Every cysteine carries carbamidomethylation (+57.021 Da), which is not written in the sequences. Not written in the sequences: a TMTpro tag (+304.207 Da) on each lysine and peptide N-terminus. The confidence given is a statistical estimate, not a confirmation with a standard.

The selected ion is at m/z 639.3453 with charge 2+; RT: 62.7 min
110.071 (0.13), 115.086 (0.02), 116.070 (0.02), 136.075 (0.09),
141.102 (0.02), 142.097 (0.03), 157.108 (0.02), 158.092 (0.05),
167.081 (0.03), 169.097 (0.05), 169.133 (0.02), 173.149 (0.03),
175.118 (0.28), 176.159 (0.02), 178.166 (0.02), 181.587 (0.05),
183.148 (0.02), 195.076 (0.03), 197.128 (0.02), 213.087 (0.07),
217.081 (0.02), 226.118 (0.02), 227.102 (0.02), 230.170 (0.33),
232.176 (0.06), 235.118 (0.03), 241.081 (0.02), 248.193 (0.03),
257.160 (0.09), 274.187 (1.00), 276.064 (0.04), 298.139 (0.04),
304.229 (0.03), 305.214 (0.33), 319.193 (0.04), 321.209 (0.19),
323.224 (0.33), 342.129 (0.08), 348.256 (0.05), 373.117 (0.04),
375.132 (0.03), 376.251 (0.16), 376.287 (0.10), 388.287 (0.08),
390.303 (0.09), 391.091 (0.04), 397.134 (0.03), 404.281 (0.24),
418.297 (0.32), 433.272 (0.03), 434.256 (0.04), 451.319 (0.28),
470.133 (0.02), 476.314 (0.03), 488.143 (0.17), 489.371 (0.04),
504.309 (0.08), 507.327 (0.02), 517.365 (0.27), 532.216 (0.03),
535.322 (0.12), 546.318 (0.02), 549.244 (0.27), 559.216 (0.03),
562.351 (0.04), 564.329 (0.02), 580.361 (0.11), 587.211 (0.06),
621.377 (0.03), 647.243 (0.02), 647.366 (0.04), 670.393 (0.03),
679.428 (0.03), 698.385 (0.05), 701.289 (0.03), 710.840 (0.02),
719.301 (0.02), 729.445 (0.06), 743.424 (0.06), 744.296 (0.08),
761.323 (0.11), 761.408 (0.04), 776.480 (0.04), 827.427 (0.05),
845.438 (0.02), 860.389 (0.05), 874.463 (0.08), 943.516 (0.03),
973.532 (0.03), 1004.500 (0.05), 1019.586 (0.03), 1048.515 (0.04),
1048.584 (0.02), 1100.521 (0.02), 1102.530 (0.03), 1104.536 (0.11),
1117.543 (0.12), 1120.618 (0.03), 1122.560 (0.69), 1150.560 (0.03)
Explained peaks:
- y1, 175.118
- y2, 274.187
- y4, 549.244
- y6, 761.323
- y7, 860.389
- b1, 418.297
- b2, 517.365
- b4, 729.445
- b6, 1004.500
- y1-H2O, 157.108
- y1-NH3, 158.092
- y2-NH3, 257.160
- y4-NH3, 532.216
- y5-NH3, 647.243
- y6-NH3, 744.296
- a1, 390.303
- a2, 489.371
- int PDC, 373.117
- int CDV, 375.132
- int DCD, 391.091
- int PDCD, 488.143
- int PDCDV, 587.211
- cleaved tag, 305.214
Potential peptides:
1) LVPDCDVR: probable
Modified residues: only the fixed ones | Chemical formula: C48[13C]7H93N13[15N]2O17S | Precursor error: -0.8 ppm | Share of listed intensity explained: 40% | Bond coverage: 5 of 7 | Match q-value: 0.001 | Source protein: Hexokinase-2 (Hk2, O08528) | Protein positions: 434-441 | Species: Mus musculus

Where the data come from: The sample was taken from Mus musculus. Sample details: material: chondrocytes; extract: total protein (unenriched); fraction: 11. Digest: trypsin. MS instrument: Orbitrap Fusion Lumos.